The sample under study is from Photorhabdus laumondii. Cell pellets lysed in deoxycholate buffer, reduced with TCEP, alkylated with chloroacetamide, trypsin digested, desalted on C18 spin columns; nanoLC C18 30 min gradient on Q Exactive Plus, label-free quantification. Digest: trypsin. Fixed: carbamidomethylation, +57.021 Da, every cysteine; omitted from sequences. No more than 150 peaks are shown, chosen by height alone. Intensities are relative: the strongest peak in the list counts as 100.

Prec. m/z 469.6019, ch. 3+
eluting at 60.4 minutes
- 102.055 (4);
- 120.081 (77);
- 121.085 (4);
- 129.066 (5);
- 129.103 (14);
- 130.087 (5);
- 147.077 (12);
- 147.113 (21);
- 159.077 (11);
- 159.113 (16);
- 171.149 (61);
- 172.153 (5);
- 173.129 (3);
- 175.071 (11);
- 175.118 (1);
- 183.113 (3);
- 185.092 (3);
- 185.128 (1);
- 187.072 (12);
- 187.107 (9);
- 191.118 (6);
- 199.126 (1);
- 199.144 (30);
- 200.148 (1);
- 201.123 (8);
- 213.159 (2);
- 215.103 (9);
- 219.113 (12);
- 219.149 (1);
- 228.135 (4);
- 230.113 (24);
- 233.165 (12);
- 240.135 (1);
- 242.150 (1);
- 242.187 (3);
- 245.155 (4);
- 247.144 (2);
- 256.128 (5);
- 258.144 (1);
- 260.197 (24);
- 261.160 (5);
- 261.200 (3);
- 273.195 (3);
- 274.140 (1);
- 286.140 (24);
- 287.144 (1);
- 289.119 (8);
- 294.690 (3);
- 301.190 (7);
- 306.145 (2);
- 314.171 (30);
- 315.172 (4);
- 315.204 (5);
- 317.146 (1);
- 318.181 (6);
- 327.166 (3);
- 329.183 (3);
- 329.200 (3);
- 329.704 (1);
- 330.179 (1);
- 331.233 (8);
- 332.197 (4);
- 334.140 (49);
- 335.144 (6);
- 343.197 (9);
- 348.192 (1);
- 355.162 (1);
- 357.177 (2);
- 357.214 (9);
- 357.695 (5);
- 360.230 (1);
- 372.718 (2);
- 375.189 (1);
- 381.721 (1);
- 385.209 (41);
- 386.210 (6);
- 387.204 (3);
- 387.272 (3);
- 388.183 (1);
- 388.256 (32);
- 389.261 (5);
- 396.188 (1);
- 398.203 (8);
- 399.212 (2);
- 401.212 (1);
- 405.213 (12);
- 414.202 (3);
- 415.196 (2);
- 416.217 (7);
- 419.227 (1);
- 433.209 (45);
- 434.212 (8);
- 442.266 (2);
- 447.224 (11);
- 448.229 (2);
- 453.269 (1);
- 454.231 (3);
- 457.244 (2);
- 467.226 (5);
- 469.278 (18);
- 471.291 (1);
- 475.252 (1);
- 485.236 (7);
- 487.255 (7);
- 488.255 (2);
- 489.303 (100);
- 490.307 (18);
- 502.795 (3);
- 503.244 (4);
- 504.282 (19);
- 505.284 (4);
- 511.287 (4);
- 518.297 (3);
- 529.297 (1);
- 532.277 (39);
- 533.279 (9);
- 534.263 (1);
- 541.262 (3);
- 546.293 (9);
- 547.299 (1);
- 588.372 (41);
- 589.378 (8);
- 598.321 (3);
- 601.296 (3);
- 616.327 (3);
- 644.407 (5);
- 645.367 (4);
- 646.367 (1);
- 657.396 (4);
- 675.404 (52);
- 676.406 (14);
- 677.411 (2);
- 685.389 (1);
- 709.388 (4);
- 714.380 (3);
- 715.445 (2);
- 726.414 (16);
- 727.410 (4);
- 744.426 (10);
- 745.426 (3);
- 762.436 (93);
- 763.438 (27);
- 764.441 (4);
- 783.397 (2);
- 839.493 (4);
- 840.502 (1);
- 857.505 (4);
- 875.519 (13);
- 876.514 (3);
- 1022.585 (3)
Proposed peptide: VVDAFISSVTGALK
Probability: 0.99
Modified residues: none
Molecular formula: C64H107N15O20
Precursor error: +1.6 ppm
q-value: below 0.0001
Protein match: DNA-binding protein HU-beta (hupB, A0A6L9JJL4)
Residues: 24-37
Annotation:
F immonium	120.081
F immonium isotope	121.085
int(GA)	129.066
y1-H2O	129.103
y1-NH3	130.087
int(SS-CO)	147.077
y1	147.113
int(TG)	159.077
int(SV-CO)	159.113
a2	171.149
a2 isotope	172.153
int(IS-CO)	173.129
int(SS)	175.071
int(IS-H2O)	183.113
int(AL)	185.128
int(DA)	187.072
int(SV)	187.107
int(AF-CO)	191.118
b2	199.144
b2 isotope	200.148
int(IS)	201.123
int(VD)	215.103
int(AF)	219.113
int(TGA)	230.113
int(FI-CO)	233.165
int(VTG-H2O)	240.135
int(GAL)	242.150
y2-H2O	242.187
y5++	245.155
int(SSV-H2O)	256.128
int(VTG)	258.144
y2	260.197
int(FI)	261.160
y2 isotope	261.200
int(SSV)	274.140
int(VDA)	286.140
int(VDA) isotope	287.144
y6++	294.690
b3	314.171
b3 isotope	315.172
int(VTGA)	329.183
y7-H2O++	329.200
y7-H2O++ isotope	329.704
int(FIS-H2O)	330.179
y3	331.233
int(AFI)	332.197
int(DAF)	334.140
int(DAF) isotope	335.144
int(TGAL)	343.197
int(FIS)	348.192
a4	357.214
y8-H2O++	372.718
int(SSVT)	375.189
y8++	381.721
b4	385.209
b4 isotope	386.210
y4	388.256
y4 isotope	389.261
int(AFIS)	419.227
int(VDAF)	433.209
int(VDAF) isotope	434.212
int(DAFI)	447.224
int(DAFI) isotope	448.229
y5-H2O	471.291
y5	489.303
y5 isotope	490.307
y10-H2O++	502.795
a5	504.282
a5 isotope	505.284
b5	532.277
b5 isotope	533.279
y6	588.372
y6 isotope	589.378
b6	645.367
b6 isotope	646.367
y7-H2O	657.396
y7	675.404
y7 isotope	676.406
y7 2nd isotope	677.411
b7-H2O	714.380
y8-H2O	744.426
y8-H2O isotope	745.426
y8	762.436
y8 isotope	763.438
y8 2nd isotope	764.441
y9-H2O	857.505
y9	875.519
y9 isotope	876.514
y10	1022.585